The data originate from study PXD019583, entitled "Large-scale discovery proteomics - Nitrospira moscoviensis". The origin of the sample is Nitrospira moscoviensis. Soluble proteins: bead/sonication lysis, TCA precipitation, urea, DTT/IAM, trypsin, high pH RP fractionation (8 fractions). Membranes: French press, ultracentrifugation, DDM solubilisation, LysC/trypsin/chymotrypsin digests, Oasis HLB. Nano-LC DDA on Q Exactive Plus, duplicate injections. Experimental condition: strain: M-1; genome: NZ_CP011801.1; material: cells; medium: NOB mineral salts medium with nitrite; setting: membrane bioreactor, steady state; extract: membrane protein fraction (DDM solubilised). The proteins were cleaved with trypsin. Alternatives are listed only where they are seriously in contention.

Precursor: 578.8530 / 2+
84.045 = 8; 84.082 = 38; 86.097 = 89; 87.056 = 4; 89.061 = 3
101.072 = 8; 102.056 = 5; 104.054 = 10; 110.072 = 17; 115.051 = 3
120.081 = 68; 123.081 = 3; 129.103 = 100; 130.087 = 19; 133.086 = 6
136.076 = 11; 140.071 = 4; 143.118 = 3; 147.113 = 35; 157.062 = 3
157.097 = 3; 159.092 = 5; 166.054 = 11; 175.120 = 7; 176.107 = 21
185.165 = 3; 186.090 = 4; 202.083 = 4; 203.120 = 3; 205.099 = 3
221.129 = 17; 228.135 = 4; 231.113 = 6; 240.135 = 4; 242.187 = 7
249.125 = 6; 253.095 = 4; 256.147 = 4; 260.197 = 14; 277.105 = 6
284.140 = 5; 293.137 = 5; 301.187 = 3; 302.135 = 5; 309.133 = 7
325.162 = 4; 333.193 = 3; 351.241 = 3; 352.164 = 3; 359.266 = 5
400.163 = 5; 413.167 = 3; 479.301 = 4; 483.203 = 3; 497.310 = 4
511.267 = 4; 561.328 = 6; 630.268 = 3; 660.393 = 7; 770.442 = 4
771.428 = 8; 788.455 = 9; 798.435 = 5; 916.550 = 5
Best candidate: (fo)-VLKQVSDVLK, 90%
Chemical formula: C52H93N13O16
Intensity explained: 56%
Protein: OmpA-like domain-containing protein (NITMOv2_2507, A0A0K2GD97)
Organism: Nitrospira moscoviensis
Residues the ladder does not order: V1-L2, S6-D7
Ion assignments:
84.045 = 8 = imm Q-NH3; 84.082 = 38 = imm K-NH3; 86.097 = 89 = imm L/I; 87.056 = 4 = none; 89.061 = 3 = none
101.072 = 8 = imm Q; 102.056 = 5 = none; 104.054 = 10 = none; 110.072 = 17 = none; 115.051 = 3 = none
120.081 = 68 = none; 123.081 = 3 = none; 129.103 = 100 = y1-H2O; 130.087 = 19 = y1-NH3; 133.086 = 6 = none
136.076 = 11 = none; 140.071 = 4 = none; 143.118 = 3 = none; 147.113 = 35 = y1; 157.062 = 3 = none
157.097 = 3 = none; 159.092 = 5 = none; 166.054 = 11 = none; 175.120 = 7 = none; 176.107 = 21 = none
185.165 = 3 = none; 186.090 = 4 = none; 202.083 = 4 = none; 203.120 = 3 = none; 205.099 = 3 = none
221.129 = 17 = none; 228.135 = 4 = none; 231.113 = 6 = none; 240.135 = 4 = none; 242.187 = 7 = y2-H2O
249.125 = 6 = none; 253.095 = 4 = none; 256.147 = 4 = none; 260.197 = 14 = y2; 277.105 = 6 = none
284.140 = 5 = none; 293.137 = 5 = none; 301.187 = 3 = none; 302.135 = 5 = int VSD; 309.133 = 7 = none
325.162 = 4 = none; 333.193 = 3 = none; 351.241 = 3 = b3-H2O; 352.164 = 3 = none; 359.266 = 5 = y3
400.163 = 5 = none; 413.167 = 3 = none; 479.301 = 4 = b4-H2O; 483.203 = 3 = none; 497.310 = 4 = b4
511.267 = 4 = none; 561.328 = 6 = y5; 630.268 = 3 = none; 660.393 = 7 = y6; 770.442 = 4 = y7-H2O
771.428 = 8 = y7-NH3; 788.455 = 9 = y7; 798.435 = 5 = b7; 916.550 = 5 = y8